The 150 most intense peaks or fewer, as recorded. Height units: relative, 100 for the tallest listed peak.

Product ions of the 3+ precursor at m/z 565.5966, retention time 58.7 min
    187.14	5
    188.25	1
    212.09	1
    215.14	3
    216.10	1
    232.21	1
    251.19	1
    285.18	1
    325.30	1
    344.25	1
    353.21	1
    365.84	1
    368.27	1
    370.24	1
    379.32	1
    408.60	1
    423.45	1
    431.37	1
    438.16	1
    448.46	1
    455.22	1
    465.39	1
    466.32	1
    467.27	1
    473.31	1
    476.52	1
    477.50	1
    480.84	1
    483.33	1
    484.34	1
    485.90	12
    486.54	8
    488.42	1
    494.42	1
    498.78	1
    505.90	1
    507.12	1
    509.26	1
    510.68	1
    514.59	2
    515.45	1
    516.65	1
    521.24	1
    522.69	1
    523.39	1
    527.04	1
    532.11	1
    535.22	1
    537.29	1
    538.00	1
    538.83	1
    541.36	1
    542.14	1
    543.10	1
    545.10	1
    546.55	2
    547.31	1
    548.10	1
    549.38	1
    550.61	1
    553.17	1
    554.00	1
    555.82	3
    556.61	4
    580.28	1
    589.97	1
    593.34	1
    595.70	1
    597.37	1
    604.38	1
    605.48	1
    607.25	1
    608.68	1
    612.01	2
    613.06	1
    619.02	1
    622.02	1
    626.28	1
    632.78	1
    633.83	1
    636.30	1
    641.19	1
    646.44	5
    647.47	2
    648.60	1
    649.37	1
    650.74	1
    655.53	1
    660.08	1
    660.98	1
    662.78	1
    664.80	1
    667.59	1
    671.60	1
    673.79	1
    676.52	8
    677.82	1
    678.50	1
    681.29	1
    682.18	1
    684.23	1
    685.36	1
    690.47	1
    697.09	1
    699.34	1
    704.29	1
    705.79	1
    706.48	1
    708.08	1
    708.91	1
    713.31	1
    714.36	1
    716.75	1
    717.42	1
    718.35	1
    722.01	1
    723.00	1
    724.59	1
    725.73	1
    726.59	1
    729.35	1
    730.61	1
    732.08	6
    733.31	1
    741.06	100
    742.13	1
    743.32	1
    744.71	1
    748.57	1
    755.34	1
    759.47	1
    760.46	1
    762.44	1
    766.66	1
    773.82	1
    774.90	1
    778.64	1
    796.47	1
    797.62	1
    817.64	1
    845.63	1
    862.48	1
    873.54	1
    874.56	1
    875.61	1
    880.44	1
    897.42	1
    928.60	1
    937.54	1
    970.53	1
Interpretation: TIEEMMDDVAEQRK
Chance of being right: 90%
Modified residues: none; Formula: C68H115N19O27S2; Bonds covered: 4 of 13; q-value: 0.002; Residues whose order the peaks leave open: T1-I2, M6-K14
Peak identities:
741.06  y12^2
676.52  y11^2
187.14  a2
215.14  b2
546.55  y9^2
612.01  y10^2

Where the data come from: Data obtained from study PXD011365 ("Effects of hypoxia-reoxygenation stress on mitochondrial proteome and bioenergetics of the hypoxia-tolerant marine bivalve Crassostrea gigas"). Organism(s): Magallana gigas. The protein sample was treated with trypsin for digestion. Fragmentation: CID. Fragment masses are of low resolution, good to about 0.5 m/z.